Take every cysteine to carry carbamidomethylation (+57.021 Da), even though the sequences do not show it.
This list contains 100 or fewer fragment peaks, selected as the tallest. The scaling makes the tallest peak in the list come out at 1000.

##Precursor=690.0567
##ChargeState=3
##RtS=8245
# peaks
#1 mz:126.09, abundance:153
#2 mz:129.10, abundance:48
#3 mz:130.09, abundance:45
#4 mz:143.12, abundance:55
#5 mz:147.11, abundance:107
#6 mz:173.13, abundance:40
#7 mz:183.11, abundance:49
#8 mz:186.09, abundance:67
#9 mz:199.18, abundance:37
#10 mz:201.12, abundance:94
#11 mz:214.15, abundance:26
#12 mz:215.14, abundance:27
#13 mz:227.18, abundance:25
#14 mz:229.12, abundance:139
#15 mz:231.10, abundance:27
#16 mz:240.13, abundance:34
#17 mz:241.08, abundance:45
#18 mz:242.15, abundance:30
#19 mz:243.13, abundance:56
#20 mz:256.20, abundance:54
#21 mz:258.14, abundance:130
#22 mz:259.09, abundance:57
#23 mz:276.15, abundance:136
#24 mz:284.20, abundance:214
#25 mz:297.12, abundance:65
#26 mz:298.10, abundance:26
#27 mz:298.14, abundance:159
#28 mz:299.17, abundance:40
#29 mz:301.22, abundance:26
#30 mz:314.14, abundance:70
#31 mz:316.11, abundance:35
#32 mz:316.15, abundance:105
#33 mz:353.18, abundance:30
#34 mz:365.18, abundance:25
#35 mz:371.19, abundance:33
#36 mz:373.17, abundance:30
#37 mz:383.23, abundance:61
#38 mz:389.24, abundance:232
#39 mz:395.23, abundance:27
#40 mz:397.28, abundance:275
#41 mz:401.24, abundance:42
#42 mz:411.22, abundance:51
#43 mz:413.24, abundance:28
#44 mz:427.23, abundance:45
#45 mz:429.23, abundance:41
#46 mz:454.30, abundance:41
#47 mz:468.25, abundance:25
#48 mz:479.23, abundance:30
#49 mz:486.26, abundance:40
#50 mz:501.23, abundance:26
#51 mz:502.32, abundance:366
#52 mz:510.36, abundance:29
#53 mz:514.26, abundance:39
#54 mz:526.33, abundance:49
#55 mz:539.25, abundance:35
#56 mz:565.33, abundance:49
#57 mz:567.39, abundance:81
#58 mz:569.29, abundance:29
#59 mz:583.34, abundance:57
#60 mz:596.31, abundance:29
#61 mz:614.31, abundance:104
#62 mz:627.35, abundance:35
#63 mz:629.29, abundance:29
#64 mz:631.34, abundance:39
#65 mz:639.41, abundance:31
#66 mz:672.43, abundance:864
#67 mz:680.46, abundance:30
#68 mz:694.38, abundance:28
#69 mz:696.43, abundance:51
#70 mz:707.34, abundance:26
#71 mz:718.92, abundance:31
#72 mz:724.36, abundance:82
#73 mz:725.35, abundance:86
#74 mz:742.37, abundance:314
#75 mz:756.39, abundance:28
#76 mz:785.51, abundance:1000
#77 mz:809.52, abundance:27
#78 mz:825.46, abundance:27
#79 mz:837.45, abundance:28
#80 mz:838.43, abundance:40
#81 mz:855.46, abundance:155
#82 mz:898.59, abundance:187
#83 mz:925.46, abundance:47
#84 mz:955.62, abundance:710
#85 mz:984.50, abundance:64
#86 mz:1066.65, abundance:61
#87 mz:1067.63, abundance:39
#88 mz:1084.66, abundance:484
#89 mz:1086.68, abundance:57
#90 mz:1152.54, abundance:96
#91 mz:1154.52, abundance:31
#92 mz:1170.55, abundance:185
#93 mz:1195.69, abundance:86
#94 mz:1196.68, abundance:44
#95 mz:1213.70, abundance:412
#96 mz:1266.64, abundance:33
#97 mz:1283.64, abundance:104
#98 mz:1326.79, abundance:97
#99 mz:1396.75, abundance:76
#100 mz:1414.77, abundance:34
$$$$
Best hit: LDSLGQQLEEGLLK(+42.01)LIEK [90%]
Theoretical neutral mass: 2067.1463 Da; Mass error: +0.9 ppm; Matched intensity: 87%; Backbone bonds with an ion: 16 of 17; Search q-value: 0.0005; Protein: Glutamate-1-semialdehyde 2,1-aminomutase 2 (hemL2, Q99T15); Position in protein: 327-344; Protein's organism: Staphylococcus aureus; Neutral mass: 2067.148 Da
Fragment assignments: 147.11 [y1], 276.15 [y2], 389.24 [y3], 502.32 [y4], 672.43 [y5], 785.51 [y6], 898.59 [y7], 955.62 [y8], 1084.66 [y9], 1213.70 [y10], 1326.79 [y11], 229.12 [b2], 316.15 [b3], 429.23 [b4], 486.26 [b5], 614.31 [b6], 742.37 [b7], 855.46 [b8], 984.50 [b9], 1170.55 [b11], 1283.64 [b12], 129.10 [y1-H2O], 130.09 [y1-NH3], 258.14 [y2-H2O], 1066.65 [y9-H2O], 1067.63 [y9-NH3], 1195.69 [y10-H2O], 1196.68 [y10-NH3], 718.92 [y12-H2O++], 298.14 [b3-H2O], 411.22 [b4-H2O], 468.25 [b5-H2O], 596.31 [b6-H2O], 724.36 [b7-H2O], 725.35 [b7-NH3], 837.45 [b8-H2O], 838.43 [b8-NH3], 1152.54 [b11-H2O], 201.12 [a2], 401.24 [a4], 186.09 [internal GQ], 199.18 [internal LL-CO], 214.15 [internal QL-CO], 215.14 [internal LE-CO], 227.18 [internal LL], 231.10 [internal EE-CO], 241.08 [internal EE-H2O], 242.15 [internal QL], 243.13 [internal LE], 256.20 [internal LK(+42.01)-CO], 259.09 [internal EE], 284.20 [internal LK(+42.01)], 298.10 [internal EEG-H2O], 299.17 [internal LGQ], 314.14 [internal GQQ], 316.11 [internal EEG], 353.18 [internal QLE-H2O], 371.19 [internal QLE], 373.17 [internal DSLG], 397.28 [internal LLK(+42.01)], 413.24 [internal EGLL], 427.23 [internal LGQQ], 454.30 [internal GLLK(+42.01)], 510.36 [internal LLK(+42.01)L], 526.33 [internal K(+42.01)LIE], 126.09 [imm(K(ac)-NH3)], 143.12 [imm(K(ac))]

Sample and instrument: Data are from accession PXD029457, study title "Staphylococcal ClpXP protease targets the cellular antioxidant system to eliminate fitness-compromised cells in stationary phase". The sample originates from Staphylococcus aureus. Protein digestion was performed with trypsin. Instrument for these spectra: Orbitrap Fusion Lumos.